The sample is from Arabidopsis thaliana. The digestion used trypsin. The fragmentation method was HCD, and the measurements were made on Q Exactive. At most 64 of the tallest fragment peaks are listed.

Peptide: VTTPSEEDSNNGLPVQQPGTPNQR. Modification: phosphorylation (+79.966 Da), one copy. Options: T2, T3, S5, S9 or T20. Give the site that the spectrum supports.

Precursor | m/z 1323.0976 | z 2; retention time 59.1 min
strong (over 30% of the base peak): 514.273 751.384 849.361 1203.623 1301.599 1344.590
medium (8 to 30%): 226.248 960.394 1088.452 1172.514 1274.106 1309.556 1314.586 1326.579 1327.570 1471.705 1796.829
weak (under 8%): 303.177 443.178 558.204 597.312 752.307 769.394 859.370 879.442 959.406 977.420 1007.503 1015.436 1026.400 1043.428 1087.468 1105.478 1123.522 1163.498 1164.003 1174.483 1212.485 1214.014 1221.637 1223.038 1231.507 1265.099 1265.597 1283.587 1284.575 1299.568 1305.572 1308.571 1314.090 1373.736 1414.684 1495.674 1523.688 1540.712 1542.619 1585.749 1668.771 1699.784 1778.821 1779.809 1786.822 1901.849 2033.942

Agreement with y7 at 849.361, y11 at 1301.599 and b13 at 1344.590 is found for T20 but not for S9. Putting the modification on T20 matches y7 at 849.361, y11 at 1301.599 and b13 at 1344.590; putting it on S5 does not. When tested against y7 at 849.361, y11 at 1301.599 and b13 at 1344.590, the placement at T20 holds and the placement at T3 does not. Site = T20; peptide = VTTPSEEDSNNGLPVQQPGT[Phospho]PNQR.

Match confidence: confident, 99%
Matched peaks:
y2	303.18
y4	514.27
y6	752.31
y7	849.36
y8	977.42
y9	1105.48
y11	1301.60
y12	1414.68
y13	1471.71
y14	1585.75
y15	1699.78
y16	1786.82
y17	1901.85
y21^2	1172.51
y22^2	1223.04
b8	859.37
b11	1174.48
b12	1231.51
b13	1344.59
b15	1540.71
b16	1668.77
b17	1796.83
y5-H3PO4	597.31
y7-H3PO4	751.38
y8-H3PO4	879.44
y8-H2O	959.41
y8-NH3	960.39
y9-H3PO4	1007.50
y9-H2O	1087.47
y9-NH3	1088.45
y11-H3PO4	1203.62
y11-H2O	1283.59
y11-NH3	1284.58
y13-H3PO4	1373.74
y21-H3PO4^2	1123.52
y21-H2O^2	1163.50
y21-NH3^2	1164.00
b13-H2O	1326.58
b13-NH3	1327.57
b15-NH3	1523.69
b17-H2O	1778.82
b17-NH3	1779.81
b20-H3PO4	2033.94
precursor-H3PO4^2	1274.11
precursor-H2O^2	1314.09
precursor-NH3^2	1314.59
int. PSEE	443.18
int. PSEED	558.20